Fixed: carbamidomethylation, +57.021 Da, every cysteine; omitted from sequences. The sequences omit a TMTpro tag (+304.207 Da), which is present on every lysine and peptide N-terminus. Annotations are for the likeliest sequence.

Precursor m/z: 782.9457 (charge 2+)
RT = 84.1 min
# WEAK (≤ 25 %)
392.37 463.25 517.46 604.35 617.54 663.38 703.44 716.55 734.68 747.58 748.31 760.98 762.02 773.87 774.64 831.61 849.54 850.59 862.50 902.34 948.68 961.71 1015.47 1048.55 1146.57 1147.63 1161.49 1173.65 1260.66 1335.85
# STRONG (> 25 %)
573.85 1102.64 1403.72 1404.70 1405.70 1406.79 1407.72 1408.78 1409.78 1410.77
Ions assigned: 604.35 (y_5) | 703.44 (y_6) | 831.61 (y_7) | 1015.47 (y_9) | 1102.64 (y_10) | 1173.65 (y_11) | 392.37 (b_1) | 463.25 (b_2) | 663.38 (b_4) | 862.50 (b_6) | 961.71 (b_7) | 1146.57 (b_9) | 716.55 (b_5-H2O) | 1260.66 (b_10-NH3) | 773.87 (precursor-H2O++)
Peptide matches:
#1 SASLAQVNAMLR (99%)
Formula: C60[13C]7H118N18[15N]2O20S | Theoretical neutral mass: 1563.8728 Da | Bond coverage: 8 of 11 | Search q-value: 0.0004 | Protein: Rootletin (Crocc, Q8CJ40) | Observed mass: 1563.877 Da | Residues whose order the peaks leave open: N8-A9, M10-R12

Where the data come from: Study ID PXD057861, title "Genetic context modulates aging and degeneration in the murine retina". Sample source (organism): Mus musculus. Recorded for this sample: material: retina; mixed conditions: nine mouse strains at 4, 12 and 18 months, both sexes, plus pooled carrier channel. Protein digestion was performed with trypsin. Peptides were fragmented with CID and the spectra were recorded on Orbitrap Eclipse. Fragment tolerance: 0.5 m/z.